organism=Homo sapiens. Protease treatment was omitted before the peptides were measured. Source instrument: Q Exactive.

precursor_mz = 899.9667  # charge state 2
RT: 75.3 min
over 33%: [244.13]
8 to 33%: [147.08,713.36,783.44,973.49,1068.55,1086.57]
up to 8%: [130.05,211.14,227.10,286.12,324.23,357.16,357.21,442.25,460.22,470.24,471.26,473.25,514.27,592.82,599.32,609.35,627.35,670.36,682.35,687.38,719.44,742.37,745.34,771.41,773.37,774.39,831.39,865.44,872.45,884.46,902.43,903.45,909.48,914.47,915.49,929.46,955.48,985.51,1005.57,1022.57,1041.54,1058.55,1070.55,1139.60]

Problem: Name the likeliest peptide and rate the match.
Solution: MATPLLM(ox)QALPMGALPQ
Match confidence: firm

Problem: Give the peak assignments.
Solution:
y1-NH3+ 130.05
y1+ 147.08
int PL 211.14
y2-NH3+ 227.10
y2+ 244.13
b3-H2O+ 286.12
int PLL 324.23
int PMGA 357.16
y3+ 357.21
int LM(ox)QA 460.22
int PMGAL 470.24
b5+ 514.27
int PLLM(ox)Q 599.32
b6-H2O+ 609.35
b6+ 627.35
int PLLM(ox)QA 670.36
y7+ 713.36
b7+ 774.39
b9-CH4SO+ 909.48
b9-H2O+ 955.48
b9+ 973.49
b10-CH4SO+ 1022.57
b10-H2O+ 1068.55
b10+ 1086.57

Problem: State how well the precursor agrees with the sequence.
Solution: Using the theoretical m/z of 899.9668, one obtains an error of -0.2 ppm.

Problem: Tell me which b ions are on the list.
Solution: b5, b6, b7, b9 and b10.

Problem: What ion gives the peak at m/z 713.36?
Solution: m/z 713.36 is assigned as y7+, that is, the last 7 residues (PMGALPQ), charge 1+.